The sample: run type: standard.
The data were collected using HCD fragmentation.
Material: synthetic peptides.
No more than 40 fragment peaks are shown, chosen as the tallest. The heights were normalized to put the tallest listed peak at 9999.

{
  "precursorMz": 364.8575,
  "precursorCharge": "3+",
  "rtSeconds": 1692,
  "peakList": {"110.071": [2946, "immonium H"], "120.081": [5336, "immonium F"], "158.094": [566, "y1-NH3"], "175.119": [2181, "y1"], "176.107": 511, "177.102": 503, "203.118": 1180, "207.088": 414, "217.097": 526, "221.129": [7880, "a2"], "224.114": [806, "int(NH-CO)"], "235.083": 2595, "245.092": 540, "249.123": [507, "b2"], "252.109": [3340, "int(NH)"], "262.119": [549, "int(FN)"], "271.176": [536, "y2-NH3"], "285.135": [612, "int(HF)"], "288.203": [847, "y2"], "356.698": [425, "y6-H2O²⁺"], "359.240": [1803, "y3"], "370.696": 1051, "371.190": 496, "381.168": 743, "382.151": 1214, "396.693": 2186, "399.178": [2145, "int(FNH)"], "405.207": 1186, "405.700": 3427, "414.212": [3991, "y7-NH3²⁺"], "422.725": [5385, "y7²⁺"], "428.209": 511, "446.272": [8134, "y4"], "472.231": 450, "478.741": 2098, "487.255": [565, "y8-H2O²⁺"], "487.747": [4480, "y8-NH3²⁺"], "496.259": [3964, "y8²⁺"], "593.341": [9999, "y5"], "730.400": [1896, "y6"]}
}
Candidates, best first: {"TFNHFSALR": 0.99}
PTMs: none
Formula: C50H73N15O13
Share of listed intensity explained: 78%
Cleavages seen: 8 of 8
Neutral mass: 1091.551 Da
Stretches of unproven order: none